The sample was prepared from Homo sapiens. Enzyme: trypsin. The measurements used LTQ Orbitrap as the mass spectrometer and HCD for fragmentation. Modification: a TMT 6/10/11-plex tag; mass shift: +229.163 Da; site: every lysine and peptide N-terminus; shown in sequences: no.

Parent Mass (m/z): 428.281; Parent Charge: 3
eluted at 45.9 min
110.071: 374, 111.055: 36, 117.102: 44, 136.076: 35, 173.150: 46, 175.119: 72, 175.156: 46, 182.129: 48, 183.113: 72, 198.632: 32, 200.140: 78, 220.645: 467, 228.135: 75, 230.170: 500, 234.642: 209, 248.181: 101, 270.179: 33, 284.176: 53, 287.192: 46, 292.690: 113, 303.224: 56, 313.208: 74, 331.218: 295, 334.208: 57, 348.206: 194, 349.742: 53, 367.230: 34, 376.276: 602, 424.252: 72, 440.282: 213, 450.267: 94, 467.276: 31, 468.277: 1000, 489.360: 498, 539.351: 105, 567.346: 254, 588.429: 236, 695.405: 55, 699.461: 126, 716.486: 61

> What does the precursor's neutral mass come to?
Applying (m/z − 1.00728) × 3 yields 1281.821 Da.

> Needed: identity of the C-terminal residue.
K, that is, lysine.

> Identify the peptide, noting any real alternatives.
THVQVIK (0.99)

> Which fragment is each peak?
376.276 = y1, 489.360 = y2, 588.429 = y3, 716.486 = y4, 331.218 = b1, 468.277 = b2, 234.642 = b2^2+, 567.346 = b3, 284.176 = b3^2+, 695.405 = b4, 348.206 = b4^2+, 699.461 = y4-NH3, 450.267 = b2-H2O, 303.224 = a1, 440.282 = a2, 539.351 = a3, 200.140 = internal-VQ-CO, 228.135 = internal-VQ, 110.071 = imm(H), 230.170 = intact tag

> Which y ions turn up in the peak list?
y1, y2, y3 and y4.

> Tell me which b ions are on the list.
b1, b2, b3 and b4.

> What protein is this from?
Histone deacetylase 7 (HDAC7, Q8WUI4), residues 383 to 389.